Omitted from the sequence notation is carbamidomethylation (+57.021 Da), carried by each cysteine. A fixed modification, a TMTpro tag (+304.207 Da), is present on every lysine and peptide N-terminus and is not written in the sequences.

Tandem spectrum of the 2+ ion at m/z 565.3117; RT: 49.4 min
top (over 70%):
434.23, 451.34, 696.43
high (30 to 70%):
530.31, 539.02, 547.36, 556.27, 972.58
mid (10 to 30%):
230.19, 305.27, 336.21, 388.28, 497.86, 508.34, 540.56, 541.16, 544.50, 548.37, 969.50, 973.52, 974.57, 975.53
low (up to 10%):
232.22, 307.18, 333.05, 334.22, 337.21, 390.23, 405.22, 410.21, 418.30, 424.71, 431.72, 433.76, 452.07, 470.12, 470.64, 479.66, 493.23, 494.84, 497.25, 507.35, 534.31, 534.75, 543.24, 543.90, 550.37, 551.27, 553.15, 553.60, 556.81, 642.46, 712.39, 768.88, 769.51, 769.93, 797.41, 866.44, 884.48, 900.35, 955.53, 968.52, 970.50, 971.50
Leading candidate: LYDTSAR (very high, 98%)
Monoisotopic mass: 1128.6100 Da
Mass error: -1.0 ppm
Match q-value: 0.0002
Protein's organism: Streptomyces formicae
Precursor neutral mass: 1128.609 Da
Order not fixed by the main ion series: Y2-D3
Marked peaks:
- 333.05: y3
- 390.23: a1
- 418.30: b1
- 434.23: y4
- 556.27: p-H2O^2
- 696.43: b3
- 712.39: y6
- 797.41: b4
- 866.44: b5-H2O
- 884.48: b5
- 955.53: b6

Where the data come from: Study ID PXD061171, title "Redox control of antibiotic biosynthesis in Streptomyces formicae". The sample was taken from Streptomyces formicae. Recorded for this sample: material: whole-cell biomass; medium: SFM agar; time: 5 days growth. Peptides were produced with trypsin as the protease. Fragmentation by CID; spectra measured on Orbitrap Eclipse. Fragment tolerance: 0.5 m/z.